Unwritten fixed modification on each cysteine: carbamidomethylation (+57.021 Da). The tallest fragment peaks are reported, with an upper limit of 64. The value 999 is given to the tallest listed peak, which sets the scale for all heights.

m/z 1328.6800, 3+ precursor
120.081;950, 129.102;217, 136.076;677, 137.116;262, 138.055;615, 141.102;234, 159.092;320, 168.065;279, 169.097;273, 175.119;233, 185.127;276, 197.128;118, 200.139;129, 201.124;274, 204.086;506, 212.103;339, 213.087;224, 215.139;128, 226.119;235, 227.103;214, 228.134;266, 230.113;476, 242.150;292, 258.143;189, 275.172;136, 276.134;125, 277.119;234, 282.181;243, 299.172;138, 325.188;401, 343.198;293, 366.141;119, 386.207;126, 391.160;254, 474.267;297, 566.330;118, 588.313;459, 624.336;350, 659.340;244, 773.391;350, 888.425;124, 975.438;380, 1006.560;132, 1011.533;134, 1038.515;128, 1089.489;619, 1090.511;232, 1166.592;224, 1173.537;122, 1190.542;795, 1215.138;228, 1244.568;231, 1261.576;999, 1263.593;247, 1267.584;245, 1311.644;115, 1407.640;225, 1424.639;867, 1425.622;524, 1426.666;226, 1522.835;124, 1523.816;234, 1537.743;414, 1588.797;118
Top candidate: QTIIQGILIEHLYGLTVFENYLYATNSDNANAQQK via the M+1 peak - low, 45%; alternatively QTIIQGILIEHLYGLTVFEN(deam)YLYATNSDNANAQQK - low, 40%; alternatively another sequence or form - very low, 15%
Either deamidation, or the instrument picked a heavier isotope.
Protein: Prolow-density lipoprotein receptor-related protein 1 (LRP1, Q07954); Position in protein: 402-436; Protein's organism: Homo sapiens
Ion assignments for the first candidate:
m/z 120.081: immonium F
m/z 129.102: y1-H2O+
m/z 136.076: immonium Y
m/z 197.128: TI-H2O internal
m/z 201.124: TV internal
m/z 212.103: b2-H2O+
m/z 213.087: b2-NH3+
m/z 215.139: TI internal
m/z 230.113: b2+
m/z 242.150: IQ internal
m/z 258.143: y2-NH3+
m/z 275.172: y2+
m/z 277.119: FE internal
m/z 299.172: IQG internal
m/z 325.188: b3-H2O+
m/z 343.198: b3+
m/z 386.207: y3-NH3+
m/z 391.160: FEN internal
m/z 474.267: y4+
m/z 566.330: b5-H2O+
m/z 588.313: y5+
m/z 624.336: b6-NH3+
m/z 659.340: y6+
m/z 773.391: y7+
m/z 888.425: y8+
m/z 975.438: y9+
m/z 1089.489: y10+
m/z 1190.542: y11+
m/z 1215.138: b21-NH3++
m/z 1261.576: y12+
m/z 1424.639: y13+
m/z 1537.743: y14+

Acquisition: Species: Homo sapiens. Recorded for this sample: material: cells. Cleavage enzyme: trypsin. These are HCD spectra.